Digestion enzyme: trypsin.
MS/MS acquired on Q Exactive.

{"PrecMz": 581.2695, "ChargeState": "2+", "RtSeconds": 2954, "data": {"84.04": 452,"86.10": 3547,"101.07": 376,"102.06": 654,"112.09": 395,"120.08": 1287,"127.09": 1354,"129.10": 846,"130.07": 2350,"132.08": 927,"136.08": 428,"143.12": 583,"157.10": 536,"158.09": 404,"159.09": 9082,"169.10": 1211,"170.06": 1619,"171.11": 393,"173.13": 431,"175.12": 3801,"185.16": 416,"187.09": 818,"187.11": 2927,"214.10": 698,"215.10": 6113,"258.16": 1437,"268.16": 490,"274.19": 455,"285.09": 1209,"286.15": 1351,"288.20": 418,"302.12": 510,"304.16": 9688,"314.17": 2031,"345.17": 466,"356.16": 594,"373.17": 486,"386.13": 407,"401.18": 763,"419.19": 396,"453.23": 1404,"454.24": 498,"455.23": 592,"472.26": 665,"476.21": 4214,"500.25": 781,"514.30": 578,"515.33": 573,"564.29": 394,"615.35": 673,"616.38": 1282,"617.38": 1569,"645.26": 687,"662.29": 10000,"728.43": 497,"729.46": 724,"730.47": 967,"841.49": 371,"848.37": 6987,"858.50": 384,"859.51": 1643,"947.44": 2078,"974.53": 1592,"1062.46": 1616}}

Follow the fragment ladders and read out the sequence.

For precursor m/z 581.2695 and charge 2+: neutral mass 1160.524 Da.

We read the y series from the C-terminus, starting from water plus a proton (19.018):
y1 175.12: +156.10 = R
y2 304.16: +129.04 = E
y3 419.19: +115.03 = D
y4 476.21: +57.02 = G
y5 662.29: +186.08 = W
y6 848.37: +186.08 = W
y7 947.44: +99.07 = V
y8 1062.46: +115.02 = D
Last y ion to whole peptide (MH+): 99.07 = V

b series, N-terminal residue first, counted from a proton (1.007):
b2 215.10: +214.09 = possibly D + V
b3 314.17: +99.07 = V
b4 500.25: +186.08 = W

Record: peptide VDVWWGDER, matched; mass 1160.525 Da, calculated.

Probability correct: 0.99
Peak labels: y1 at 175.12; y2 at 304.16; y3 at 419.19; y4 at 476.21; y5 at 662.29; y6 at 848.37; y7 at 947.44; y8 at 1062.46; b2 at 215.10; b3 at 314.17; b4 at 500.25; y1-NH3 at 158.09; y2-H2O at 286.15; y3-H2O at 401.18; y5-NH3 at 645.26; a2 at 187.11; a4 at 472.26; internal WW-CO at 345.17; internal WW at 373.17; E-H2O immonium at 84.04; E immonium at 102.06; R-NH3 immonium at 112.09; W immonium at 159.09
Apparently also in the isolation window: WDELTLQVR, charge 2, m/z 580.31; its peaks: y2 at 274.19; b2 at 302.12; y4 at 515.33; y5 at 616.38; y6 at 729.46; y7 at 858.50